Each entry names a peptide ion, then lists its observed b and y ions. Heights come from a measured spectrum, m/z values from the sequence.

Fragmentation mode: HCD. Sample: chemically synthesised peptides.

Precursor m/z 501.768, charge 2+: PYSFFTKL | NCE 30
132.102 8 y1
260.197 43 y2
261.123 56 b2
348.155 31 b3
361.245 27 y3
436.221 5 b7++
495.224 15 b4
508.313 22 y4
642.292 13 b5
655.381 17 y5
742.413 100 y6
871.435 4 b7
905.477 63 y7

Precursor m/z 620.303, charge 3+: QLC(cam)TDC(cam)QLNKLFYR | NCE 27
175.119 6 y1
242.150 11 b2
338.182 6 y2
363.719 3 y5++
402.181 2 b3
420.740 8 y6++
477.282 5 y7++
485.251 18 y3
541.311 4 y8++
598.335 20 y4
618.255 2 b5
621.327 42 y9++
678.840 50 y10++
726.430 7 y5
729.364 95 y11++
778.286 1 b6
809.379 100 y12++
840.473 14 y6
865.921 10 y13++
953.557 5 y7
1081.615 2 y8

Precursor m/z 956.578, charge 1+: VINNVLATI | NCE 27
213.160 7 b2
233.150 2 y2
327.203 16 b3
417.271 2 y4
441.246 73 b4
540.314 100 b5
653.398 23 b6
724.435 20 b7
825.483 12 b8

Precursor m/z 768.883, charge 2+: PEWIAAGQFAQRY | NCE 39
182.081 2 y1
227.103 100 b2
338.182 5 y2
413.182 43 b3
466.241 3 y3
526.266 4 b4
537.278 5 y4
597.303 2 b5
684.346 6 y5
812.405 3 y6
869.426 21 y7
940.464 24 y8
1011.501 47 y9
1124.585 17 y10
1310.664 11 y11
1439.707 4 y12

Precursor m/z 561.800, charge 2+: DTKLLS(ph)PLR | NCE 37
175.119 65 y1
217.082 11 b2
288.203 6 y2
345.177 10 b3
385.256 100 y3
453.762 12 y7++
458.261 37 b4
504.286 10 y8++
552.254 12 y4
665.338 13 y5
778.422 17 y6
906.517 3 y7

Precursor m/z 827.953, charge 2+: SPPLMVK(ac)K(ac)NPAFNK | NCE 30
147.113 8 y1
185.092 55 b2
261.156 37 y2
282.145 40 b3
395.229 43 b4
408.224 29 y3
479.261 6 y4
515.788 2 y8++
526.269 35 b5
540.299 5 b9++
576.314 73 y5
588.826 3 b10++
625.338 26 b6
630.842 4 y10++
690.357 42 y6
735.911 33 y12++
784.437 100 y13++
795.443 16 b7
860.462 43 y7
965.549 13 b8
1030.568 63 y8
1079.592 16 b9
1129.636 63 y9
1247.682 7 b11
1260.677 54 y10
1373.761 18 y11
1470.814 90 y12